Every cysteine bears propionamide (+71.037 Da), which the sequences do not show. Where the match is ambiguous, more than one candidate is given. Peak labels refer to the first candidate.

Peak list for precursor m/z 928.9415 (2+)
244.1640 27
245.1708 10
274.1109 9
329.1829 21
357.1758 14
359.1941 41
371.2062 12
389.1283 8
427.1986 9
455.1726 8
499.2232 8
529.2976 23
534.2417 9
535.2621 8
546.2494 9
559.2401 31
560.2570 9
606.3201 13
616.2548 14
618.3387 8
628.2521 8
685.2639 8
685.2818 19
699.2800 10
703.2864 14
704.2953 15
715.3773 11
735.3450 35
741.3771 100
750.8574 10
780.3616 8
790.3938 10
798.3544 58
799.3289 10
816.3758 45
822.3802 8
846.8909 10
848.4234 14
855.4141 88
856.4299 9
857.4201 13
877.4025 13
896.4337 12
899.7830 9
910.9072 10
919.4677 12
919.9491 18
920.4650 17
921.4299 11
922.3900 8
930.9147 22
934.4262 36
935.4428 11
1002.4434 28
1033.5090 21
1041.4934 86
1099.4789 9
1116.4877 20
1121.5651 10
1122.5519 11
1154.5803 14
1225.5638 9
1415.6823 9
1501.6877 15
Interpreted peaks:
244.1640,y2
359.1941,y3
529.2976,y5
741.3771,y7
855.4141,y8
1041.4934,y9
1154.5803,y10
750.8574,y14^2
357.1758,b4
559.2401,b6
616.2548,b7
703.2864,b8
816.3758,b9
1002.4434,b10
1116.4877,b11
685.2818,b8-H2O
798.3544,b9-H2O
1099.4789,b11-NH3
329.1829,a4
389.1283,internal GESD
Sequences that fit:
1) AVGESDGSIWNPDGIDPK	99%
Theoretical neutral mass: 1855.8588 Da | Precursor mass error: +5.2 ppm | Share of listed intensity explained: 56% | Backbone bonds with an ion: 10 of 17 | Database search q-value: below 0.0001 | Precursor neutral mass: 1855.868 Da | Residues whose order the peaks leave open: A1-E4, S5-D6, P12-D13, G14-I15, P17-K18

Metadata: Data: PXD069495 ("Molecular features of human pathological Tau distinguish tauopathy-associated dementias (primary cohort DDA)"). The sample was taken from Homo sapiens. Conditions of this sample: material: cerebral cortex; clinical group: chronic traumatic encephalopathy; extract: sarkosyl-insoluble fraction. The protease here was trypsin. Acquisition was done on timsTOF Pro.